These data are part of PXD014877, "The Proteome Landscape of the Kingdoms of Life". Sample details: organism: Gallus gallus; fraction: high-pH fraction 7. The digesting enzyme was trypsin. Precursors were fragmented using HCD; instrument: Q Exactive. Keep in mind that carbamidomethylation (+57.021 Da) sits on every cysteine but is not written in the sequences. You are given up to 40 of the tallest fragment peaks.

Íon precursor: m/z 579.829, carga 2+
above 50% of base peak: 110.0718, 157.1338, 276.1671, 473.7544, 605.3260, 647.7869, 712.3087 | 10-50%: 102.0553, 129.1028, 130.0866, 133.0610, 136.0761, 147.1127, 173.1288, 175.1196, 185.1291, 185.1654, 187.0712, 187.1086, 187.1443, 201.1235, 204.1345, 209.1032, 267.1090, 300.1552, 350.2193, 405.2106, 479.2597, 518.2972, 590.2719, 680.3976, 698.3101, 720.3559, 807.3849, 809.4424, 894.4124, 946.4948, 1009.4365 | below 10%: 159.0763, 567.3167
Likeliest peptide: VIHEIYTVGK, probability 99%
Mods: none | Elemental formula: C54H87N13O15 | Calculated monoisotopic mass: 1157.6445 Da | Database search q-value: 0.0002 | Source protein: Large ribosomal subunit protein uL30 (RPL7, Q5ZJ56) | Cleavage: one end was not made by the enzyme | Stretches of unproven order: V1-I2, Y6-V8
Identified fragments:
102.0553 imm(E)
110.0718 imm(H)
129.1028 y1-H2O
130.0866 y1-NH3
136.0761 imm(Y)
147.1127 y1
185.1654 a2
187.1086 y2-NH3
204.1345 y2
350.2193 b3
473.7544 y8^2
479.2597 b4
567.3167 y5
680.3976 y6
809.4424 y7
946.4948 y8